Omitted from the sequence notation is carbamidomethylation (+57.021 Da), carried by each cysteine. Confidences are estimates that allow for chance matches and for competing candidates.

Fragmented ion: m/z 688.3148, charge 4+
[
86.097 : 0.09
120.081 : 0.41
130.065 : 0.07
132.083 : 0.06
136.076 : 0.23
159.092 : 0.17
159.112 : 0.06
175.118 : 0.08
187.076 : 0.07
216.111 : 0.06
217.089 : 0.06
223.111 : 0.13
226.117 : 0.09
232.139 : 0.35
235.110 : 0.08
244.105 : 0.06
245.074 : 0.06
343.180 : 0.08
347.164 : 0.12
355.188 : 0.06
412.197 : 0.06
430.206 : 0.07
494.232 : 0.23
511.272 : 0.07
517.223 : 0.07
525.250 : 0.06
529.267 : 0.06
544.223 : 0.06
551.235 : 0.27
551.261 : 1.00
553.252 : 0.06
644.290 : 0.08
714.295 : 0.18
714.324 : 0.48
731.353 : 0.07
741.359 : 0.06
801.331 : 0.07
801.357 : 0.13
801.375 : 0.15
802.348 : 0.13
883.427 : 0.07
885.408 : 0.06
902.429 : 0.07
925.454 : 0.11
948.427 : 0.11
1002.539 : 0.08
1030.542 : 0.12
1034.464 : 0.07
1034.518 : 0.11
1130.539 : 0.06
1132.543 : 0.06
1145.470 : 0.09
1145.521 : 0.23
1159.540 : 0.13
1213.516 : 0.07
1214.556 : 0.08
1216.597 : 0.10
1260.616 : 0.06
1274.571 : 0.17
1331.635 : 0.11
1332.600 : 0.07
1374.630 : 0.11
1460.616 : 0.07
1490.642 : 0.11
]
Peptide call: VGWSVDFSRPQLGEDEFSYGFDGR
Reliability: 99%
Competing matches: none
Modified residues: none
Formula: C124H172N32O40
Explained intensity: 50%
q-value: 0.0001
Source protein: Heterogeneous nuclear ribonucleoprotein U-like protein 2 (HNRNPUL2, Q1KMD3)
Residues: 316-339
Organism: Homo sapiens
Observed mass: 2749.230 Da
Order not shown by the fragments: V1-W3, D6-R9, P10-E16
Assignments: 175.118: y(1), 232.139: y(2), 347.164: y(3), 494.232: y(4), 551.261: y(5), 714.324: y(6), 801.357: y(7), 948.427: y(8), 343.180: b(3), 430.206: b(4), 529.267: b(5), 1034.518: b(9), 412.197: b(4)-H2O, 511.272: b(5)-H2O, 226.117: internal-PQ, 235.110: internal-FS, 86.097: imm L/I, 120.081: imm F, 136.076: imm Y, 159.092: imm W

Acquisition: The biological source of the sample is Homo sapiens. Proteolytic enzyme: trypsin. MS instrument: TripleTOF 5600.